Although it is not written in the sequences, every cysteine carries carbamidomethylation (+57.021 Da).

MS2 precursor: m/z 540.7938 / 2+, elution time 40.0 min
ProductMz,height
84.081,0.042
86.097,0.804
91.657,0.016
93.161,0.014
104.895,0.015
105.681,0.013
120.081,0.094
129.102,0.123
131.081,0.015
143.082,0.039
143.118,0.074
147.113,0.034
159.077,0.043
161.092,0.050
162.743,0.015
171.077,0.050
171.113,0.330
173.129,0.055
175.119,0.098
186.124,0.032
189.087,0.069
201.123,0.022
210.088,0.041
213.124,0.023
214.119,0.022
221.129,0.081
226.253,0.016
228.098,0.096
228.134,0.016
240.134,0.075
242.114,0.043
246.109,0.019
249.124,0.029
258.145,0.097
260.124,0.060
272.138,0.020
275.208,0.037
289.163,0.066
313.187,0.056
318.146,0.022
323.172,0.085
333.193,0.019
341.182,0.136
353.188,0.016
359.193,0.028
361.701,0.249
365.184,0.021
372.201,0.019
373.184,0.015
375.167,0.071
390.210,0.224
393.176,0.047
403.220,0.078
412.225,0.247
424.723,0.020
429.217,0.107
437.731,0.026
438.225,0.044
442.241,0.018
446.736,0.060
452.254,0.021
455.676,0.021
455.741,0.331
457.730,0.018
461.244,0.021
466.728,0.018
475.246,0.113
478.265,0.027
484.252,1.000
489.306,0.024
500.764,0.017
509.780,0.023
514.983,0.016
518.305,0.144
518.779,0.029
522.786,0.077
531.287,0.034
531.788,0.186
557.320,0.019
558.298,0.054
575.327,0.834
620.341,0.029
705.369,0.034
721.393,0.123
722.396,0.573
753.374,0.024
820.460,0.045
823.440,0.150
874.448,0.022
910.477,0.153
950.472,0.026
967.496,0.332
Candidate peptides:
1. IGSTFGKTNR: 99%
Modifications: none
Calculated monoisotopic mass: 1079.5724 Da
Precursor error: +0.6 ppm
Matched intensity: 81%
Bonds covered: 9 of 9
From protein: UPF0457 protein SAV2173 (SAV2173, Q931G8)
Protein positions: 51-60
Species: Staphylococcus aureus
Peak assignments: y1 at 175.119 | y2 at 289.163 | y3 at 390.210 | y4 at 518.305 | y5 at 575.327 | y6 at 722.396 | y6++ at 361.701 | y7 at 823.440 | y7++ at 412.225 | y8 at 910.477 | y8++ at 455.741 | y9 at 967.496 | y9++ at 484.252 | b2 at 171.113 | b3 at 258.145 | b4 at 359.193 | y2-NH3 at 272.138 | y3-H2O at 372.201 | y3-NH3 at 373.184 | y5-H2O at 557.320 | y5-NH3 at 558.298 | y6-NH3 at 705.369 | y6-NH3++ at 353.188 | y7-H2O++ at 403.220 | y8-H2O++ at 446.736 | y9-NH3 at 950.472 | y9-H2O++ at 475.246 | b3-H2O at 240.134 | b4-H2O at 341.182 | a2 at 143.118 | precursor-H2O++ at 531.788 | internal ST-CO at 161.092 | internal ST-H2O at 171.077 | internal GK at 186.124 | internal ST at 189.087 | internal TF-CO at 221.129 | internal GST-H2O at 228.098 | internal GST at 246.109 | internal TF at 249.124 | internal FGK at 333.193 | internal GSTF at 393.176 | immonium K-NH3 at 84.081 | immonium L/I at 86.097 | immonium F at 120.081

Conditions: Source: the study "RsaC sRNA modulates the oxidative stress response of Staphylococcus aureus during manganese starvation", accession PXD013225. Origin (species): Staphylococcus aureus. Recorded for this sample: material: cytoplasmic proteins; method: label-free nanoLC-MS/MS. Protease for the digest: trypsin.